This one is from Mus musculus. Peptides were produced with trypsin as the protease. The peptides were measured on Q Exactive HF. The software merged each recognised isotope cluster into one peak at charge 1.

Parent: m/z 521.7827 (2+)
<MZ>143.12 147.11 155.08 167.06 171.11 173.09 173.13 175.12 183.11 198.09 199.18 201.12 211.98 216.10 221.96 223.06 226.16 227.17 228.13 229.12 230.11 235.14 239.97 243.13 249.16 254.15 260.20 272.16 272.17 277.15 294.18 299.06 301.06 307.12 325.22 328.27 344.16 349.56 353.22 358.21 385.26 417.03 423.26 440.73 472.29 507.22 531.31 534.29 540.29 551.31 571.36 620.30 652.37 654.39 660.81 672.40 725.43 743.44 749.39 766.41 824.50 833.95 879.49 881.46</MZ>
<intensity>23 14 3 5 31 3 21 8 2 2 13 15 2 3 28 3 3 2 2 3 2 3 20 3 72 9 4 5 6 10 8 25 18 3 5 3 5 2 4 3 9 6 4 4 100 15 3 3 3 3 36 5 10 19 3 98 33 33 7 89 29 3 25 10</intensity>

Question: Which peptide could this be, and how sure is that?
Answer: YLNTQYIK
Reliability: firm
Also possible: none in contention

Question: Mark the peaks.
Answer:
mz,ion
147.11,y1
249.16,a2
260.20,y2
277.15,b2
344.16,int(NTQ)
423.26,y3
507.22,int(NTQY)
534.29,y4-NH3
551.31,y4
620.30,b5
652.37,y5
749.39,y6-NH3
766.41,y6
879.49,y7

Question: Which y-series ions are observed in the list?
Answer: y1, y2, y3, y4, y5, y6 and y7.